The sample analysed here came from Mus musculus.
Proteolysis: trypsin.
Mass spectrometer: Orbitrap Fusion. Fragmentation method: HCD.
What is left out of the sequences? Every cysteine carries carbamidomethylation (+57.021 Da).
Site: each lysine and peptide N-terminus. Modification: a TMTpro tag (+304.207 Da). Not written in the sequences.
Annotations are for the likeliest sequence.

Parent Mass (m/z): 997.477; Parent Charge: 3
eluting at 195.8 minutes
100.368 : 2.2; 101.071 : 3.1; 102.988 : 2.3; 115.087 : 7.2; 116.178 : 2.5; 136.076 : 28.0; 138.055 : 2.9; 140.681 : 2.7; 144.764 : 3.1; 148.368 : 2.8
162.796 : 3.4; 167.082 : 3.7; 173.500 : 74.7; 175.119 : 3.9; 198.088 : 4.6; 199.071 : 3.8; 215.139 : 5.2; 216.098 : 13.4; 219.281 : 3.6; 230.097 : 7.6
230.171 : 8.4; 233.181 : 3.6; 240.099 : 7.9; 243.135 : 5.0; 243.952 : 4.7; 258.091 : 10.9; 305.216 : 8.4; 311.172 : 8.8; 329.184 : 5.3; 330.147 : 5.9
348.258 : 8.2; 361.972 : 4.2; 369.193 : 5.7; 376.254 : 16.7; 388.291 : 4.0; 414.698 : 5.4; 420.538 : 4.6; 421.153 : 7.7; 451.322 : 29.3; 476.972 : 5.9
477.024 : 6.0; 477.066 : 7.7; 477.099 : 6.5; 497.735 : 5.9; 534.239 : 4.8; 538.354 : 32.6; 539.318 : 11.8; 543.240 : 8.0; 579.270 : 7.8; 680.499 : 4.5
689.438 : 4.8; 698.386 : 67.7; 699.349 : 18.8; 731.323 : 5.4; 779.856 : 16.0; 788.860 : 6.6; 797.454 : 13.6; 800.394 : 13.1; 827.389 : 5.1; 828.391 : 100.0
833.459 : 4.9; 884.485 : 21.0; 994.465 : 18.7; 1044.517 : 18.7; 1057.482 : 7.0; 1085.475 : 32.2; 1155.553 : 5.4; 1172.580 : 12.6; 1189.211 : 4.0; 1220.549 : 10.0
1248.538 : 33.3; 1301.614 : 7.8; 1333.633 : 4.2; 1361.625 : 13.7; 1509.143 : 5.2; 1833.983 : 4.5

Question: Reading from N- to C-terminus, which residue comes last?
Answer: Lysine, K.

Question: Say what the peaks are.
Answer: y(1) 451.32; y(2) 538.35; y(3) 698.39; y(4) 797.45; y(5) 884.49; y(6) 1044.52; y(7) 1172.58; y(8) 1301.61; b(1) 376.25; b(2) 539.32; b(3) 699.35; b(4) 828.39; b(6) 1085.48; b(7) 1248.54; b(8) 1361.63; y(7)-NH3 1155.55; a(1) 348.26; a(4) 800.39; a(6) 1057.48; a(7) 1220.55; a(8) 1333.63; int NT-H2O 198.09; int TL 215.14; int NT 216.10; int PC-CO 230.10; int LE 243.14; int PC 258.09; int INT-H2O 311.17; int INT 329.18; int PCY 421.15; int PCYI 534.24; imm Q 101.07; imm Y 136.08; whole tag 305.22

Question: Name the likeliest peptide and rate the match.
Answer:
* AYCEPCYINTLEQCSVCSK (0.99)

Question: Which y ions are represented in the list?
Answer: y1, y2, y3, y4, y5, y6, y7 and y8.